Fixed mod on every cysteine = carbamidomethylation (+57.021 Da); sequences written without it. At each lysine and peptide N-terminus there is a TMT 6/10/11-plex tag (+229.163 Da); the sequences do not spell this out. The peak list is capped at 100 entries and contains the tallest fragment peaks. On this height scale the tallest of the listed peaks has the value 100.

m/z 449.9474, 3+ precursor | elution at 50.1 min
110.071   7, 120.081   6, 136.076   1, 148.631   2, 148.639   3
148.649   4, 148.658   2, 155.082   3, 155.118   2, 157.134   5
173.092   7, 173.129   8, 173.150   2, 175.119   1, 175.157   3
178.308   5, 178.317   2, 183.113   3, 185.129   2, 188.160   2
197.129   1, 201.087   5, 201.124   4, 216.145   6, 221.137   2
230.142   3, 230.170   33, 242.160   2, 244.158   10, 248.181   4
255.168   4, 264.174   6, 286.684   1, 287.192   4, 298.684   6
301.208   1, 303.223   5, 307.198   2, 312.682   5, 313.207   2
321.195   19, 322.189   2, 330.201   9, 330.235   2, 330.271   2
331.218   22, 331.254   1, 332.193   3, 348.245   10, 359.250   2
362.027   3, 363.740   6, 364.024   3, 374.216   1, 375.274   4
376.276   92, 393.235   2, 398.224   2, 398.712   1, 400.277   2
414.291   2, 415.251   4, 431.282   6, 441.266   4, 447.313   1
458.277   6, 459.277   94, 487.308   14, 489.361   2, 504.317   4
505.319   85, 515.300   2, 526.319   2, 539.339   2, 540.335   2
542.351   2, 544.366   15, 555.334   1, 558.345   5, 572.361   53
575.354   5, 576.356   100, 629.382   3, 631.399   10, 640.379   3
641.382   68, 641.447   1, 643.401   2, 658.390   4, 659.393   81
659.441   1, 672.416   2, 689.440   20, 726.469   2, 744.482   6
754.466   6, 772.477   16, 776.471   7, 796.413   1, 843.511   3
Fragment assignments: 376.28 = y1; 505.32 = y2; 576.36 = y3; 689.44 = y4; 776.47 = y5; 331.22 = b1; 459.28 = b2; 572.36 = b3; 659.39 = b4; 772.48 = b5; 843.51 = b6; 359.25 = y1-17; 487.31 = y2-18; 244.16 = y2-18(2+); 558.35 = y3-18; 672.42 = y4-17; 441.27 = b2-18; 555.33 = b3-17; 641.38 = b4-18; 754.47 = b5-18; 303.22 = a1; 431.28 = a2; 544.37 = a3; 631.40 = a4; 744.48 = a5; 157.13 = internal LA-28; 173.09 = internal AE-28; 173.13 = internal LS-28; 183.11 = internal LS-18; 185.13 = internal LA; 201.09 = internal AE; 201.12 = internal LS; 230.17 = cleaved tag
Peptide call: TQLSLAEK
Chance of being right: 99%
Modifications: only the fixed ones; Formula: C54[13C]8H108N12[15N]2O18; Share of listed intensity explained: 79%; Precursor neutral mass: 1346.820 Da; Order not fixed by the main ion series: none

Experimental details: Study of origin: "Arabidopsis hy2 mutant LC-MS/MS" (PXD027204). Biological source: Arabidopsis thaliana. Sample conditions: strain: Col-4; material: seedlings; genotype: wild type; medium: half-strength Murashige and Skoog, 1% sucrose, agar; fraction: 5. The proteins had been digested by trypsin. Instrument: Orbitrap Fusion Lumos (fragmentation by HCD).